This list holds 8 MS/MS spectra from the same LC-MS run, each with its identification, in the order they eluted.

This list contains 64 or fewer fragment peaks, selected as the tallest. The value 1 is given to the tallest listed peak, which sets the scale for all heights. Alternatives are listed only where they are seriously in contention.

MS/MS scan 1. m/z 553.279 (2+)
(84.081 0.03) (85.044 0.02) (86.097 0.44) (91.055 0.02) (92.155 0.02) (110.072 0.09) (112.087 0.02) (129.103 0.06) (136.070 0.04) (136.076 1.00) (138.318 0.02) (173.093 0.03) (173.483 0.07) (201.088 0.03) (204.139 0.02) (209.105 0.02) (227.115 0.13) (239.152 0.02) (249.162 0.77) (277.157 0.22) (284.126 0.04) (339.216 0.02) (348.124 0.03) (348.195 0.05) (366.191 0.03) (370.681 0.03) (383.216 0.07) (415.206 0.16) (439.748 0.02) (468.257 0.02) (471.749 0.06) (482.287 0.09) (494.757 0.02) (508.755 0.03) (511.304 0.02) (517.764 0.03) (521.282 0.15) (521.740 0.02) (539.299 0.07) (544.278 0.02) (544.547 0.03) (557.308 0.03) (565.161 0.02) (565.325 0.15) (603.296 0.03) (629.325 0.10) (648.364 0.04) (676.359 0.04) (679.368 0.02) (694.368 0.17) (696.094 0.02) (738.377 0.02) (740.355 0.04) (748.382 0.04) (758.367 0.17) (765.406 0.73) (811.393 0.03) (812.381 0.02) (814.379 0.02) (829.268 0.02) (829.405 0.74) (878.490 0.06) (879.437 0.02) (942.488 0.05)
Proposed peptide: YIAEM(ox)VRHA (very high, 99%)
Molecular formula: C48H76N14O14S
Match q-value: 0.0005
Protein: V-type proton ATPase subunit F (ATP6V1F, Q16864)
Location: 69-77
Ions assigned:
- 86.097: immonium L/I
- 110.072: immonium H
- 112.087: immonium R-NH3
- 136.076: immonium Y
- 173.093: int AE-CO
- 201.088: int AE
- 209.105: y2-H2O
- 227.115: y2
- 249.162: a2
- 277.157: b2
- 348.124: int AEM(ox)
- 348.195: b3
- 366.191: y3-NH3
- 370.681: y6-H2O^2
- 383.216: y3
- 415.206: y7^2
- 439.748: y8-CH4SO^2
- 471.749: y8^2
- 482.287: y4
- 508.755: b8^2
- 521.282: precursor-CH4SO^2
- 544.278: precursor-H2O^2
- 565.325: y5-CH4SO
- 629.325: y5
- 694.368: y6-CH4SO
- 740.355: y6-H2O
- 758.367: y6
- 765.406: y7-CH4SO
- 811.393: y7-H2O
- 812.381: y7-NH3
- 829.405: y7
- 878.490: y8-CH4SO
- 942.488: y8

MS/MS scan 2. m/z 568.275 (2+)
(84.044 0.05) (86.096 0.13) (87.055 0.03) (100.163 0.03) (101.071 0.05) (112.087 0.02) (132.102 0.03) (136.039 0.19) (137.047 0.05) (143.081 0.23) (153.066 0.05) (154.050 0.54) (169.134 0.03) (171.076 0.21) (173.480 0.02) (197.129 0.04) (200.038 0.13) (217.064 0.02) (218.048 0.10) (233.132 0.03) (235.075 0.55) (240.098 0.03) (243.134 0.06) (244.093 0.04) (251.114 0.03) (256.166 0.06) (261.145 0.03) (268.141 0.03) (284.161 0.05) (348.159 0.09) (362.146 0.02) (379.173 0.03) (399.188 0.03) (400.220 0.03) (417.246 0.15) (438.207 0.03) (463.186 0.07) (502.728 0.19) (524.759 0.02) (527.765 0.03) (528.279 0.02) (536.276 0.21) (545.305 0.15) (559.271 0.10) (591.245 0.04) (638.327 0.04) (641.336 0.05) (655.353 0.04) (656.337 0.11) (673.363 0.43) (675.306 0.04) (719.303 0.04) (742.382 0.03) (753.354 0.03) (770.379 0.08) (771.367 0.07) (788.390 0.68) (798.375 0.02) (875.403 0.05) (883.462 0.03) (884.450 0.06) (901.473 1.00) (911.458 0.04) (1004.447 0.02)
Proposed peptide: SM(ox)LDQQREL (very high, 99%)
Molecular formula: C45H78N14O18S
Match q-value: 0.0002
Protein: Bromodomain-containing protein 4 (BRD4, O60885)
Location: 1319-1327
Ions assigned:
- 84.044: immonium E-H2O
- 86.096: immonium L/I
- 101.071: immonium Q
- 112.087: immonium R-NH3
- 132.102: y1
- 171.076: b2-CH4SO
- 217.064: b2-H2O
- 235.075: b2
- 243.134: y2-H2O
- 244.093: int DQ
- 261.145: y2
- 284.161: b3-CH4SO
- 348.159: b3
- 399.188: b4-CH4SO
- 400.220: y3-NH3
- 417.246: y3
- 438.207: b7^2
- 463.186: b4
- 502.728: b8^2
- 524.759: y8^2
- 528.279: y4-NH3
- 536.276: precursor-CH4SO^2
- 545.305: y4
- 559.271: precursor-H2O^2
- 591.245: b5
- 655.353: y5-H2O
- 656.337: y5-NH3
- 673.363: y5
- 719.303: b6
- 770.379: y6-H2O
- 771.367: y6-NH3
- 788.390: y6
- 875.403: b7
- 883.462: y7-H2O
- 884.450: y7-NH3
- 901.473: y7
- 1004.447: b8

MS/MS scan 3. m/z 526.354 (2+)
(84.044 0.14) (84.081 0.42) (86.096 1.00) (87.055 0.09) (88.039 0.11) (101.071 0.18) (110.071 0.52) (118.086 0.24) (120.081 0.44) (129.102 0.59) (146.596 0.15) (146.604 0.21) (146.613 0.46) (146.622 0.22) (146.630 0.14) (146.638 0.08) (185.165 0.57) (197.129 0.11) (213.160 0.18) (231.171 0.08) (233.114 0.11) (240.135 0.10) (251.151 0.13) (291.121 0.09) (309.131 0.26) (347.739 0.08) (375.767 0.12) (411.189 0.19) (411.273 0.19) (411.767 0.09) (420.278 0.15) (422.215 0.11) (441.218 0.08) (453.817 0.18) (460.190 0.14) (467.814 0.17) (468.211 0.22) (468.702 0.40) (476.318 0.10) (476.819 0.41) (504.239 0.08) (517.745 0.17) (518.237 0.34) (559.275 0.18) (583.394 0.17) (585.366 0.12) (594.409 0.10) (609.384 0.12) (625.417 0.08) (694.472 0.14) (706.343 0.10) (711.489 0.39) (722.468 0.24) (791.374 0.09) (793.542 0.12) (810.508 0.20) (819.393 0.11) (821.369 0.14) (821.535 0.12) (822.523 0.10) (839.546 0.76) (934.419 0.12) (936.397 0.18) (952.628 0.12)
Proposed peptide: VLQKRPVIV (very high, 99%)
Molecular formula: C49H90N14O11
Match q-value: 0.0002
Protein: Gamma-interferon-inducible protein 16 (IFI16, Q16666)
Location: 199-207
Ions assigned:
- 84.044: immonium Q-NH3
- 84.081: immonium K-NH3
- 86.096: immonium L/I
- 101.071: immonium Q
- 118.086: y1
- 185.165: a2
- 213.160: b2
- 231.171: y2
- 411.273: b7^2
- 411.767: y7-NH3^2
- 420.278: y7^2
- 467.814: b8^2
- 476.819: y8^2
- 583.394: y5
- 625.417: b5
- 694.472: a6
- 711.489: y6
- 722.468: b6
- 793.542: a7
- 821.535: b7
- 822.523: y7-NH3
- 839.546: y7
- 952.628: y8
Looks chimeric with: NGHIHFDNV, charge 2, m/z 526.75; its peaks: b3 309.131, b4 422.215, b5 559.275, b6 706.343, b7 821.369

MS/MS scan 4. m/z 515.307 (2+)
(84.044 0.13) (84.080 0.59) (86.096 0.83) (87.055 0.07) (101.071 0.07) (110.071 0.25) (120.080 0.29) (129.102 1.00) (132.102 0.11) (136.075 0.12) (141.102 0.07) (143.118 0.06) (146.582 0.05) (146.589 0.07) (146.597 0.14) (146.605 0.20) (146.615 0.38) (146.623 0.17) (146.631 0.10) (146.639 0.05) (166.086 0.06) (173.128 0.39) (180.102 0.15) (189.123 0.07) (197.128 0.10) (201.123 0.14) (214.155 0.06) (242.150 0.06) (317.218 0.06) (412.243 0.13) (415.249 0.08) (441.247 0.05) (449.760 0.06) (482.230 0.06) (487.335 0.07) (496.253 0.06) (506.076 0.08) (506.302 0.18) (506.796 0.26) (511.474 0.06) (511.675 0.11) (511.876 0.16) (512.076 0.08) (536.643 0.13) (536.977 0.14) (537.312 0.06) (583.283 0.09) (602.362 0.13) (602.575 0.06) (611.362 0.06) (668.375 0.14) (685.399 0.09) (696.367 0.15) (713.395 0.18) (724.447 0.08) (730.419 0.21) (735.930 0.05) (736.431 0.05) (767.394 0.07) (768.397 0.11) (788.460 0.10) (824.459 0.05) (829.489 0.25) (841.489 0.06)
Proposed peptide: QLDRSIKGL (very high, 99%)
Molecular formula: C44H80N14O14
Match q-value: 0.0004
Protein: Exocyst complex component 7 (EXOC7, Q9UPT5)
Location: 226-234
Ions assigned:
- 84.044: immonium Q-NH3
- 84.080: immonium K-NH3
- 86.096: immonium L/I
- 101.071: a1
- 132.102: y1
- 189.123: y2
- 214.155: a2
- 242.150: b2
- 317.218: y3
- 412.243: b7-H2O^2
- 441.247: b8-NH3^2
- 449.760: b8^2
- 496.253: b4-NH3
- 506.302: precursor-H2O^2
- 506.796: precursor-NH3^2
- 583.283: b5-NH3
- 685.399: a6
- 696.367: b6-NH3
- 713.395: b6
- 788.460: y7
- 824.459: b7-NH3
- 841.489: b7

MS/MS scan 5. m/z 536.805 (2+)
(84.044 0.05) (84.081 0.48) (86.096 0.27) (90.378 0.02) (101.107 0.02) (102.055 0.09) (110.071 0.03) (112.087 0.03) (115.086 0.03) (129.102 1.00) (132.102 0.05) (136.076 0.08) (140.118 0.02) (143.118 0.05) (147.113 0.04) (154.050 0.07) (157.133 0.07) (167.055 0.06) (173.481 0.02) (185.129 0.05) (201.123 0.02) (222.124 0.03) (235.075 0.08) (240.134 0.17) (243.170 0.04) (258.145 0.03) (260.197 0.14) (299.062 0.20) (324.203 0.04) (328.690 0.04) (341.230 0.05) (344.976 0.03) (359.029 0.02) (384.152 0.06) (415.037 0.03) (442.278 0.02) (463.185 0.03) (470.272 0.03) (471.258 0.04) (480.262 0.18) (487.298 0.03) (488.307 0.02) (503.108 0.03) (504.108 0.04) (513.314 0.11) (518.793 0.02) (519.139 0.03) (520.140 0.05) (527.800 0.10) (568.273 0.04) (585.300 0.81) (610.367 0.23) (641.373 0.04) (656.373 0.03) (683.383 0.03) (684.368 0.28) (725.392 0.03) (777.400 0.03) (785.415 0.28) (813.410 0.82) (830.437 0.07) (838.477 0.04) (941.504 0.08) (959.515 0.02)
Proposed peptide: ALREDVEKL (very high, 98%)
Molecular formula: C46H81N13O16
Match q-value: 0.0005
Protein: Centrosome-associated protein CEP250 (CEP250, Q9BV73)
Location: 133-141
Ions assigned:
- 84.044: immonium E-H2O
- 84.081: immonium K-NH3
- 86.096: immonium L/I
- 101.107: immonium K
- 102.055: immonium E
- 112.087: immonium R-NH3
- 132.102: y1
- 157.133: a2
- 185.129: b2
- 240.134: int EK-H2O
- 243.170: y2-NH3
- 258.145: int EK
- 260.197: y2
- 324.203: b3-NH3
- 341.230: b3
- 442.278: a4
- 470.272: b4
- 471.258: b8^2
- 488.307: y4
- 527.800: precursor-H2O^2
- 568.273: b5-NH3
- 585.300: b5
- 656.373: a6
- 684.368: b6
- 785.415: a7
- 813.410: b7
- 941.504: b8
Looks chimeric with: SM(ox)IDPPRAAV, charge 2, m/z 536.78; its peaks: b2 235.075, b4 463.185, y5 513.314, y6 610.367, y7 725.392, y8 838.477

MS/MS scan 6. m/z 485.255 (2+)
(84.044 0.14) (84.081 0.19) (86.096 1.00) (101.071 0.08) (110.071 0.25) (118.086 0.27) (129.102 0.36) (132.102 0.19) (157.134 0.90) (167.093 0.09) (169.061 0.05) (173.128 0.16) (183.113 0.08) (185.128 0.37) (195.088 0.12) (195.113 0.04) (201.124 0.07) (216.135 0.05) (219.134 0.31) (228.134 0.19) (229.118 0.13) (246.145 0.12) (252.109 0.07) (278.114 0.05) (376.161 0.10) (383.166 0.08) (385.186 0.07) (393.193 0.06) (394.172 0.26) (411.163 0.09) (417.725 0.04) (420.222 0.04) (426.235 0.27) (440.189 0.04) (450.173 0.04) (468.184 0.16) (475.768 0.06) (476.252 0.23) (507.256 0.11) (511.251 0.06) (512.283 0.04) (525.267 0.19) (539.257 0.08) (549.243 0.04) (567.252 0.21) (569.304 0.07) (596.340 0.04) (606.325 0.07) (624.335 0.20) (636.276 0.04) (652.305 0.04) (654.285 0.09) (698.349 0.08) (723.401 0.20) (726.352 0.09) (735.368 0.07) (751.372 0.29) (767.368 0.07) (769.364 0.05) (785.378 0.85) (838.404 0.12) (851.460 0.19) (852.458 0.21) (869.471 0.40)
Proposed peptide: ALSEGHGVSL (very high, 99%)
Molecular formula: C41H68N12O15
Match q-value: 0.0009
Protein: Nuclear receptor coactivator 2 (NCOA2, Q15596)
Location: 539-548
Ions assigned:
- 84.044: immonium E-H2O
- 86.096: immonium L/I
- 110.071: immonium H
- 132.102: y1
- 157.134: a2
- 167.093: int GH-CO
- 185.128: b2
- 195.088: int GH
- 201.124: y2-H2O
- 219.134: y2
- 252.109: int GHG
- 393.193: y8^2
- 411.163: int SEGH
- 476.252: precursor-H2O^2
- 512.283: y5
- 569.304: y6
- 652.305: b7
- 698.349: y7
- 751.372: b8
- 767.368: y8-H2O
- 785.378: y8
- 838.404: b9

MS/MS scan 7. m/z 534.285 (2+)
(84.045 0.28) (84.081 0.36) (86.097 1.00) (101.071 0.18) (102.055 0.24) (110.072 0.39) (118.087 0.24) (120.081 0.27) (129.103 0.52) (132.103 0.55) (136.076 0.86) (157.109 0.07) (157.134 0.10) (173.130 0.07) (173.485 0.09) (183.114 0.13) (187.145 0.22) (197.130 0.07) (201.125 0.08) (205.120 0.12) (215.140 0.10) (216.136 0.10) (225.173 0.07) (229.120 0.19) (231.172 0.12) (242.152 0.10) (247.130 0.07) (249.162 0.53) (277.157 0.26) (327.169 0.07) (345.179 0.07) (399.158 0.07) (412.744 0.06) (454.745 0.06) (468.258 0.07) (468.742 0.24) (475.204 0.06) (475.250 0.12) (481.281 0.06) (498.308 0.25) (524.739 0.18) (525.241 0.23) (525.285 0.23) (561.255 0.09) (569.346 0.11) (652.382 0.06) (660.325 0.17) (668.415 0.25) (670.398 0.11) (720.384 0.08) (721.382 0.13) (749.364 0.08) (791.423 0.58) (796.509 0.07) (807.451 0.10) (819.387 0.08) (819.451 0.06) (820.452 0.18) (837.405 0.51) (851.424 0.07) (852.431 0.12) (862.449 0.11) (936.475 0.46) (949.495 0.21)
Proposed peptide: YLSKESEVL (high, 85%)
Molecular formula: C48H78N10O17
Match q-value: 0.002
Protein: GPI alpha-1,4-mannosyltransferase I, stabilizing subunit (PIGX, Q8TBF5)
Location: 121-129
Ions assigned:
- 84.045: immonium E-H2O
- 84.081: immonium K-NH3
- 86.097: immonium L/I
- 102.055: immonium E
- 132.103: y1
- 136.076: immonium Y
- 173.130: int LS-CO
- 183.114: int LS-H2O
- 201.125: int LS
- 216.136: int SK
- 229.120: int EV
- 231.172: y2
- 249.162: a2
- 277.157: b2
- 327.169: int SKE-H2O
- 345.179: int SKE
- 468.742: b8^2
- 525.285: precursor-H2O^2
- 791.423: y7
- 819.387: b7-H2O
- 837.405: b7
- 936.475: b8

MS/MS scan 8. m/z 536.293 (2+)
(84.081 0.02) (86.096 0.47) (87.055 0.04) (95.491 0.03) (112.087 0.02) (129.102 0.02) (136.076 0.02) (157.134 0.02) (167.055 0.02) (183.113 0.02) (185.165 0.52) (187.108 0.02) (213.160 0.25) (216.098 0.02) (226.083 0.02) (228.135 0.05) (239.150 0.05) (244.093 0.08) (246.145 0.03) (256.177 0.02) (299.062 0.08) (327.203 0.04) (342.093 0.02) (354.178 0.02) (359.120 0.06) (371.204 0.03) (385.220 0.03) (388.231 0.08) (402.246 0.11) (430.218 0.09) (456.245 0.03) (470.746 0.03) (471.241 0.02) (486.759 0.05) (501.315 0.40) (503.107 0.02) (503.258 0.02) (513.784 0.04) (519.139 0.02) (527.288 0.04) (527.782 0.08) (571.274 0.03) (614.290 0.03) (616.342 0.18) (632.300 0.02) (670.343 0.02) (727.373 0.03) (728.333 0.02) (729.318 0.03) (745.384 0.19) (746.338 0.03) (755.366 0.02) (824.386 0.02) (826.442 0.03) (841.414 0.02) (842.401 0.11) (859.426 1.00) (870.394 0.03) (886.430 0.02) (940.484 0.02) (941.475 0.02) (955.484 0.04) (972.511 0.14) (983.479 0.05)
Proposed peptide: VLNEDVRNL (very high, 99%)
Molecular formula: C45H78N14O16
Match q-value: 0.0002
Protein: Rho-associated protein kinase 2 (ROCK2, O75116)
Location: 784-792
Ions assigned:
- 86.096: immonium L/I
- 87.055: immonium N
- 112.087: immonium R-NH3
- 185.165: a2
- 213.160: b2
- 216.098: int NE-CO
- 226.083: int NE-H2O
- 228.135: y2-H2O
- 244.093: int NE
- 246.145: y2
- 256.177: int VR
- 327.203: b3
- 359.120: int NED
- 371.204: int DVR
- 385.220: y3-NH3
- 402.246: y3
- 430.218: y7^2
- 456.245: b4
- 470.746: b8^2
- 486.759: y8^2
- 501.315: y4
- 527.288: precursor-H2O^2
- 527.782: precursor-NH3^2
- 571.274: b5
- 616.342: y5
- 670.343: b6
- 727.373: y6-H2O
- 745.384: y6
- 826.442: b7
- 841.414: y7-H2O
- 842.401: y7-NH3
- 859.426: y7
- 940.484: b8
- 955.484: y8-NH3
- 972.511: y8

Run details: Sample organism: Homo sapiens. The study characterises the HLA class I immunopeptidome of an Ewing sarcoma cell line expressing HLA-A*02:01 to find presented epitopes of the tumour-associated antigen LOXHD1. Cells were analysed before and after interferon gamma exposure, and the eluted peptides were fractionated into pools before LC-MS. Conditions of this sample: run type: fraction series; strain: SK-N-MC expressing HLA-A*02:01; material: cells; health: Ewing sarcoma; treatment: interferon gamma; dose: 100 IU/mL; time: 24 h; extract: HLA class I peptides (bb7.2 immunoprecipitation); fraction: 6. The experiment did not involve protease digestion of the sample. The mass spectrometer used was Orbitrap Fusion, with HCD as the fragmentation method.